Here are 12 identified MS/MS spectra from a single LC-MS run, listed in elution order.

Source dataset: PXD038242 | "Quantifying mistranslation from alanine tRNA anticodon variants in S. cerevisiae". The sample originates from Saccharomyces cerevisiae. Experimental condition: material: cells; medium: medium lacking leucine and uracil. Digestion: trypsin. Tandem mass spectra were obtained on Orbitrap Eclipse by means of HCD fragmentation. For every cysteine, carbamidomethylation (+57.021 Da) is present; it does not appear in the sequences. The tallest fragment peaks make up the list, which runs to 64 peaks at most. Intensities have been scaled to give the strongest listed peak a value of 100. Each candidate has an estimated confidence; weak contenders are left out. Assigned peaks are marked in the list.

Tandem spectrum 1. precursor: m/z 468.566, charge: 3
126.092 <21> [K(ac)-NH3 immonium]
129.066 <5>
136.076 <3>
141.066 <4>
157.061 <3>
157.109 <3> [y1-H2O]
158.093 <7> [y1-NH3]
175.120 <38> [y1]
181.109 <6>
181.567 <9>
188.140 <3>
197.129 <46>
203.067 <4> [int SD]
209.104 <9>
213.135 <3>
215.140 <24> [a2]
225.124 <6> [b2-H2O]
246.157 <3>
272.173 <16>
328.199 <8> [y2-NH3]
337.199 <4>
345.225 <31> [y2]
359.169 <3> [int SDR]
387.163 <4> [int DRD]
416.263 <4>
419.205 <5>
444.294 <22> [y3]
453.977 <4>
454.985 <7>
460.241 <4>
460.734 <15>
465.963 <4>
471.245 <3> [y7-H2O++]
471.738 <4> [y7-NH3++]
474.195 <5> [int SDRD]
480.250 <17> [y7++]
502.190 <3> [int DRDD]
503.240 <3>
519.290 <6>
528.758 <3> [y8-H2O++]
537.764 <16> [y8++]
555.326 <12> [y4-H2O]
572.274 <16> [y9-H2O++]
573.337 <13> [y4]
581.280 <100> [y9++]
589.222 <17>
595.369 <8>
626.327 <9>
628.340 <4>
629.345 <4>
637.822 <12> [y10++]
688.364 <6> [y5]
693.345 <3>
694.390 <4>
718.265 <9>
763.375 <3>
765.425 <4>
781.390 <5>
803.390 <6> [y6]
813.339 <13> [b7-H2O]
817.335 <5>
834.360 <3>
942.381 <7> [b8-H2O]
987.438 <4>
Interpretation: ELSDRDDEVK[Acetyl]R
Assignment confidence: 99%
Calculated monoisotopic mass: 1402.6688 Da
Intensity explained: 62%

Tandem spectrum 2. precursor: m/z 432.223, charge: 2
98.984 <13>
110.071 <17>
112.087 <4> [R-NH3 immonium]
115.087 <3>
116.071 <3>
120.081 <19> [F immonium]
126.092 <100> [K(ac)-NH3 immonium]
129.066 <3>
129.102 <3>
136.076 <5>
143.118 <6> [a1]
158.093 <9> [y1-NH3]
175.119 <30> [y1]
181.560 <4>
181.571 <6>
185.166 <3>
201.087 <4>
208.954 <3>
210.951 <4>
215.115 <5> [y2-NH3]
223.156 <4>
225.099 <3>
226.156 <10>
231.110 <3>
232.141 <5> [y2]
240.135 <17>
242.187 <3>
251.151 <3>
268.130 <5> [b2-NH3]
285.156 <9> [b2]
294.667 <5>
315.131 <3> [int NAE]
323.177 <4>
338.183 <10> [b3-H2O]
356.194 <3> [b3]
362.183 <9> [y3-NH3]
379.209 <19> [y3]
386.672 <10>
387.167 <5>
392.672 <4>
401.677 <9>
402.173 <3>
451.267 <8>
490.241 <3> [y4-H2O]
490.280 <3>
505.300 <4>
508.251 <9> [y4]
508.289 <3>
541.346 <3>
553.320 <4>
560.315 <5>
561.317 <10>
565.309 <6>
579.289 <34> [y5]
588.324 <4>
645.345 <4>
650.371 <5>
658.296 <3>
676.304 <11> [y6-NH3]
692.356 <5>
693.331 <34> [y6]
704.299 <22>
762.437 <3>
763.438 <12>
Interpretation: K[Acetyl]NAEFGR
Assignment confidence: 95%
Calculated monoisotopic mass: 862.4297 Da
Intensity explained: 56%

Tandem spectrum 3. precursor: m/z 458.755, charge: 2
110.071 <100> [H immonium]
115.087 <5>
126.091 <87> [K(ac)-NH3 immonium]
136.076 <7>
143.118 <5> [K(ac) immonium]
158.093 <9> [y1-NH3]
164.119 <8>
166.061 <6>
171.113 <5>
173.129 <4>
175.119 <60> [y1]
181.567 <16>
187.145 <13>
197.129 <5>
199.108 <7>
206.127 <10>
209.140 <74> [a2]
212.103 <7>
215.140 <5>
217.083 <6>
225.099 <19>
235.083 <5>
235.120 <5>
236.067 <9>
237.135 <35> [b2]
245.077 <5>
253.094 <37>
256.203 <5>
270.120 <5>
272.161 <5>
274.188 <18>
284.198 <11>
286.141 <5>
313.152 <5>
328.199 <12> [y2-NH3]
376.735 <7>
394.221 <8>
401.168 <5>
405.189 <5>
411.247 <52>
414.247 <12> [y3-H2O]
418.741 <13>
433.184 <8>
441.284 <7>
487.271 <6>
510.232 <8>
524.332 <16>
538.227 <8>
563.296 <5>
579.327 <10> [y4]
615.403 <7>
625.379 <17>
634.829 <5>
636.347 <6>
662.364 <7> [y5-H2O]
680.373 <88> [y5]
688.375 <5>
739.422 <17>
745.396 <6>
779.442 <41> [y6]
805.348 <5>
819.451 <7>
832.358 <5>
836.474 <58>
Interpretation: HVTFSK[Acetyl]R
Assignment confidence: 99%
Calculated monoisotopic mass: 915.4927 Da
Intensity explained: 51%

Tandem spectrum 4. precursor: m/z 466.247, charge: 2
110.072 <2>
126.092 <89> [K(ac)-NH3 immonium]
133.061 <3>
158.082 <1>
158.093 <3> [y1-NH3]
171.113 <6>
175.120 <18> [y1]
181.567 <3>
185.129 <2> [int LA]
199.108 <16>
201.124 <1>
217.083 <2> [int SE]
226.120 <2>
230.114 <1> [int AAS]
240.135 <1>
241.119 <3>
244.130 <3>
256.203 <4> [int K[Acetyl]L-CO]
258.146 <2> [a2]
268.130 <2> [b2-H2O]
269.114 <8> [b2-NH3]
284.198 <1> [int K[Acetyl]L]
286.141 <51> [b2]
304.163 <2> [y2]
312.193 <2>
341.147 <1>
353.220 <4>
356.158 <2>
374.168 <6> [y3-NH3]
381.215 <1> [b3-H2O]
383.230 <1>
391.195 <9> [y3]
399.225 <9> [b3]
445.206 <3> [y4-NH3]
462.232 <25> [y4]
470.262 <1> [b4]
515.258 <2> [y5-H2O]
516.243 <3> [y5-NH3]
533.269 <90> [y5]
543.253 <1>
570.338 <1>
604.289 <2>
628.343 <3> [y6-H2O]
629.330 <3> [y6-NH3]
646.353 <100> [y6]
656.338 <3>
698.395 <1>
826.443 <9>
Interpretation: DK[Acetyl]LAASER
Assignment confidence: 95%
Calculated monoisotopic mass: 930.4771 Da
Intensity explained: 87%

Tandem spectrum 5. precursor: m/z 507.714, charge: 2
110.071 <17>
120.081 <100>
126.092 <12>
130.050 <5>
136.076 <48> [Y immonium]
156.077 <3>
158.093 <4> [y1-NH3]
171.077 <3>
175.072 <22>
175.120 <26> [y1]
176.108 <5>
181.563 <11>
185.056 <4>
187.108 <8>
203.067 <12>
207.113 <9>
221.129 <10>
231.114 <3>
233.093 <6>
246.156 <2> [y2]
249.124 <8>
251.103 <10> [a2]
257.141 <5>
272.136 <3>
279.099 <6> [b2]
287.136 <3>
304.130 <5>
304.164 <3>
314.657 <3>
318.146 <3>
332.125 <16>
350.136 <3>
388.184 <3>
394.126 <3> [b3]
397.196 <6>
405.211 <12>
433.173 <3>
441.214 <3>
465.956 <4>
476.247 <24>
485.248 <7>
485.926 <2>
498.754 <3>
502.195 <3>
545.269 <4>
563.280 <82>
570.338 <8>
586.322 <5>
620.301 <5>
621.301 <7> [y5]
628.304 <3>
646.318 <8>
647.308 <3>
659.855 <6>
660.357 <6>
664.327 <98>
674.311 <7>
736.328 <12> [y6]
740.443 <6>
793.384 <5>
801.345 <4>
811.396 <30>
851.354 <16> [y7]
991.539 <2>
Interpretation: YDDDPYAR
Assignment confidence: 98%
Calculated monoisotopic mass: 1013.4090 Da
Intensity explained: 18%
Further peaks fit a co-eluting peptide: DSFTSATER (2+, m/z 507.23): b2 203.07, y2 304.16, b3 350.14, y3 405.21, y4 476.25, y5 563.28, y6 664.33, y7 811.40

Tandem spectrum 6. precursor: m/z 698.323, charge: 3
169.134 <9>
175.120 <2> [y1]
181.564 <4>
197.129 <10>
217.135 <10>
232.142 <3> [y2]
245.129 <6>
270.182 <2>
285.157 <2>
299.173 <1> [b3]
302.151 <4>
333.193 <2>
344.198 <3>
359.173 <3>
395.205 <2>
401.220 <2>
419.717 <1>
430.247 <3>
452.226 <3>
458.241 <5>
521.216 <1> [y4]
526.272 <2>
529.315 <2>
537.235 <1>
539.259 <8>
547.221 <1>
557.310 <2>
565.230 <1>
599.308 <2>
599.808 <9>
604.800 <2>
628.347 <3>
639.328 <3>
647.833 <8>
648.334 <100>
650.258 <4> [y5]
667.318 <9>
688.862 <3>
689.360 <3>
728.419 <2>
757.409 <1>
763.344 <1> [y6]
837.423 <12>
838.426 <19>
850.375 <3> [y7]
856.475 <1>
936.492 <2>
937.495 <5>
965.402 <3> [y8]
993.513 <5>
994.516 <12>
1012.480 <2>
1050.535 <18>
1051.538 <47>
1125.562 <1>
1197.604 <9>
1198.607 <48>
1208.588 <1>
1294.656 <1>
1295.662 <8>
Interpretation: LANESSELNK[Acetyl]DSIEECGR
Assignment confidence: 85%
Not ruled out: [Acetyl]-LANESSELNKDSIEECGR (prob. 5%)
Calculated monoisotopic mass: 2091.9379 Da
Intensity explained: 4%

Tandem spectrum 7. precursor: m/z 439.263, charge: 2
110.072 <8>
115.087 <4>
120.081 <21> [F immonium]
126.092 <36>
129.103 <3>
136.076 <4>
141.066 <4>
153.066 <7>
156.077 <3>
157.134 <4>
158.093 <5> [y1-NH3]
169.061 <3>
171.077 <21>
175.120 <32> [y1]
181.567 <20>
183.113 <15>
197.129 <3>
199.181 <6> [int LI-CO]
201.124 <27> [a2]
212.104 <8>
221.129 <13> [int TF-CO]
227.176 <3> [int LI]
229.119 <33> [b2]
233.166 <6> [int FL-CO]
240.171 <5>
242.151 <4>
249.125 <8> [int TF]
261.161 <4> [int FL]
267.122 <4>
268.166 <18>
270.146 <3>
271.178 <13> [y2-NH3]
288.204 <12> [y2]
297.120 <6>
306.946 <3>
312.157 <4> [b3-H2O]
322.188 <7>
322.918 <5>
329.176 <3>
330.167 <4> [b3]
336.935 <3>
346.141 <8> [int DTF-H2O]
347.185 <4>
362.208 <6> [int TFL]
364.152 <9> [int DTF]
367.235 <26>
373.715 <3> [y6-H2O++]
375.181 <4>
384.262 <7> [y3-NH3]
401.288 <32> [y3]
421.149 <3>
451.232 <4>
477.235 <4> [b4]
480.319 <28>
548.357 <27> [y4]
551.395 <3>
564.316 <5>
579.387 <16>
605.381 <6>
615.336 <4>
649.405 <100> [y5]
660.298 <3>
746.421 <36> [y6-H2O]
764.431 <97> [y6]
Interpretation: IDTFLIR
Assignment confidence: 99%
Calculated monoisotopic mass: 876.5069 Da
Intensity explained: 63%

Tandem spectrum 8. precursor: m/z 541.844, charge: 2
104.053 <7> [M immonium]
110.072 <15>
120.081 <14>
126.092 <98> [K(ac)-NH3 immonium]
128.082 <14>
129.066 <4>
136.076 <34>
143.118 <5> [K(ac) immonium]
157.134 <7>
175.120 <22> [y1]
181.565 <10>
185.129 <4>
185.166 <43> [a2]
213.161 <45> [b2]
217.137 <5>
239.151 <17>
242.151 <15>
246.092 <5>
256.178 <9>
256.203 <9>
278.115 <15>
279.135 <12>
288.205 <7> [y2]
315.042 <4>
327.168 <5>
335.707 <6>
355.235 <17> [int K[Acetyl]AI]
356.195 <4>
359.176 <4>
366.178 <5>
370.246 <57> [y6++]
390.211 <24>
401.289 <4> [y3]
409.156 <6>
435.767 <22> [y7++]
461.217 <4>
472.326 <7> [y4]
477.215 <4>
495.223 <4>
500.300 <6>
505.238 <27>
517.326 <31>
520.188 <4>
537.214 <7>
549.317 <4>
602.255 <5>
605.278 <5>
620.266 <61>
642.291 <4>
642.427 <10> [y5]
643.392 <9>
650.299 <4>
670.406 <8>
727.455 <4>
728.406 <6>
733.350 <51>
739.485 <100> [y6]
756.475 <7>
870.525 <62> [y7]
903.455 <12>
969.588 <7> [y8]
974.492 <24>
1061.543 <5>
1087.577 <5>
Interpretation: IVMPK[Acetyl]AIIR
Assignment confidence: 99%
Calculated monoisotopic mass: 1081.6682 Da
Intensity explained: 48%

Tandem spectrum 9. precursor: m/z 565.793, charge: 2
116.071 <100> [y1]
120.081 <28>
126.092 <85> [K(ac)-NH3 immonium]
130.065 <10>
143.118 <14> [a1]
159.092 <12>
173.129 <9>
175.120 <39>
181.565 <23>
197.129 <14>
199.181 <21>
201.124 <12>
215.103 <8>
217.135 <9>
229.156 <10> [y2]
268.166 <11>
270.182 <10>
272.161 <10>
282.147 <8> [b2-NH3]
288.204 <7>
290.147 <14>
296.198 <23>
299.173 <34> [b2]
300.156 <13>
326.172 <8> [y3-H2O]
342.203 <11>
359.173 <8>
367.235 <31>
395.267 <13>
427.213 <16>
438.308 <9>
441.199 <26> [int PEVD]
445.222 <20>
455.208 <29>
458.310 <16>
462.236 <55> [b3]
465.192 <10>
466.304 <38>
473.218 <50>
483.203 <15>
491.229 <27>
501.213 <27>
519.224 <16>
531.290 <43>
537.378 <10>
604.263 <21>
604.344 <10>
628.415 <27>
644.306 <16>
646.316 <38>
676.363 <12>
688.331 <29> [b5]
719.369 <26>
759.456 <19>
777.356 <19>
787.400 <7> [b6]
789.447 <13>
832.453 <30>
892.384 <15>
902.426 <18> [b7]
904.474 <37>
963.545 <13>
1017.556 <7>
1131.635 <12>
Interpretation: K[Acetyl]QYPEVDLP
Assignment confidence: 98%
Calculated monoisotopic mass: 1129.5655 Da
Intensity explained: 29%
Further peaks fit a co-eluting peptide: ILDLADITTR (2+, m/z 565.83): y1 175.12, b3 342.20, y6 676.36, y7 789.45, y8 904.47, y9 1017.56

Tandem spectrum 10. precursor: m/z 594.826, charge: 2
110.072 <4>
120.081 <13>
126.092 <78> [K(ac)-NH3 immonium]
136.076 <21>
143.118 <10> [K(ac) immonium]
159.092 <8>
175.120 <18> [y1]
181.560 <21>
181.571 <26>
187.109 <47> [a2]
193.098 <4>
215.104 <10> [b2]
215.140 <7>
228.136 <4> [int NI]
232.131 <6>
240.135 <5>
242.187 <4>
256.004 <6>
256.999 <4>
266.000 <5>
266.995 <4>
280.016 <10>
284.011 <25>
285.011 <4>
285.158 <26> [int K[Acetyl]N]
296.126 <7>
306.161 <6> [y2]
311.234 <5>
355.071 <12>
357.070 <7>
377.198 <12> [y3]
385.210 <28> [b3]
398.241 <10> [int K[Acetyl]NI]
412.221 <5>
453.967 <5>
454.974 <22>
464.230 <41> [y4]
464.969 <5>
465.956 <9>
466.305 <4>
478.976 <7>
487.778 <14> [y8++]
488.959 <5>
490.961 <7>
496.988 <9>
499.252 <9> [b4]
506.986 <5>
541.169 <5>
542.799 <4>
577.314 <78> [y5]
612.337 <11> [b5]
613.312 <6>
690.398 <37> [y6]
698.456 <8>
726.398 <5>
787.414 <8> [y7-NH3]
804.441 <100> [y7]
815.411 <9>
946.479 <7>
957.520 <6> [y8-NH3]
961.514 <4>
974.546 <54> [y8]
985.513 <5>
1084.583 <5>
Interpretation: DVK[Acetyl]NILSAMR
Assignment confidence: 99%
Calculated monoisotopic mass: 1187.6332 Da
Intensity explained: 64%

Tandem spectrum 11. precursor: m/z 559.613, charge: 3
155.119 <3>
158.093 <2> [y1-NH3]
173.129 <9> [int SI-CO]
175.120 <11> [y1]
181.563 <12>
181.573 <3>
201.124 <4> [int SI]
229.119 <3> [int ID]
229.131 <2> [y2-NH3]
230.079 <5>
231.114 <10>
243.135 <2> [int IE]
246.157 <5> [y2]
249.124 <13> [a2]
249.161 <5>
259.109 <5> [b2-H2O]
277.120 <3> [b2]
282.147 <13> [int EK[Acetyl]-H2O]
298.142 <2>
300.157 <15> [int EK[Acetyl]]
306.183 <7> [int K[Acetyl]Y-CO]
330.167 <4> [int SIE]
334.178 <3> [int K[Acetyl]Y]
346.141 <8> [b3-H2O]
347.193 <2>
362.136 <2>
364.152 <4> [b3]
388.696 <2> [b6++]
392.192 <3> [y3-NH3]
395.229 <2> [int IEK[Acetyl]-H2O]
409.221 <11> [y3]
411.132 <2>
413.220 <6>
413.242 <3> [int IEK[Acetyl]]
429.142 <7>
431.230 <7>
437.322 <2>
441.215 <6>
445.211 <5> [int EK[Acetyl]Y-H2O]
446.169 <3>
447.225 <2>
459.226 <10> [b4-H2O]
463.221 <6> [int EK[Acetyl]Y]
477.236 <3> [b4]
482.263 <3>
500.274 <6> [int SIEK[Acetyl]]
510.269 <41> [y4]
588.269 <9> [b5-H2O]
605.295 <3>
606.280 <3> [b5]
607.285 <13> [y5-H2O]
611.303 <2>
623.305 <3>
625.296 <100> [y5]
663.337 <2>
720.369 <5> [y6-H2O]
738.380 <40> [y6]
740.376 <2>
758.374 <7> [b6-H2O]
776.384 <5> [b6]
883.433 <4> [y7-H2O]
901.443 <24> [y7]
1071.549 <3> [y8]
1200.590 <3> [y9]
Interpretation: EFSIEK[Acetyl]YIDTYAR
Assignment confidence: 99%
Calculated monoisotopic mass: 1675.8094 Da
Intensity explained: 81%

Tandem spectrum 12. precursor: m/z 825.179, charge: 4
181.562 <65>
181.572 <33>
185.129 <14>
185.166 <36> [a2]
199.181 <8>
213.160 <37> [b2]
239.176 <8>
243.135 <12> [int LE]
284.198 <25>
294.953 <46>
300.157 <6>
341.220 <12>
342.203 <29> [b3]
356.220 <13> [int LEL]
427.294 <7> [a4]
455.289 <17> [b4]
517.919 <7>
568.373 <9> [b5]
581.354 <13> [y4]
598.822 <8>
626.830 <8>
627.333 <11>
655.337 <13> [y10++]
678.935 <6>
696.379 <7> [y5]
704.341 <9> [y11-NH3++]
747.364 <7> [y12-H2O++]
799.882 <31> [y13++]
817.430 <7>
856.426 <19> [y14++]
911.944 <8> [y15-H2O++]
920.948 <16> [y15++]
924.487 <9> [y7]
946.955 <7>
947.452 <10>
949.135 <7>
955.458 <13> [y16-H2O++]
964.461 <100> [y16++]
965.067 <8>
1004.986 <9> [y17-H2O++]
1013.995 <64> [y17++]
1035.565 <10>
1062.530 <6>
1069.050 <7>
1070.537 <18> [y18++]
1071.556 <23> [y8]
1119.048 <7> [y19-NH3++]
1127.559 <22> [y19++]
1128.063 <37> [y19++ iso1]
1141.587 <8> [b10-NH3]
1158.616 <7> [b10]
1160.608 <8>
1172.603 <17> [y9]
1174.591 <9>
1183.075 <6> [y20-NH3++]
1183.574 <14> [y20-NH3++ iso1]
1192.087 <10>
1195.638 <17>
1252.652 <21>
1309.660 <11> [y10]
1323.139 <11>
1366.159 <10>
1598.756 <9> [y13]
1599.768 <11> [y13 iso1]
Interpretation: VLELLSNFQNLVSEISSDHTFVEDK[Acetyl]HVR
Assignment confidence: 99%
Calculated monoisotopic mass: 3296.6677 Da
Intensity explained: 62%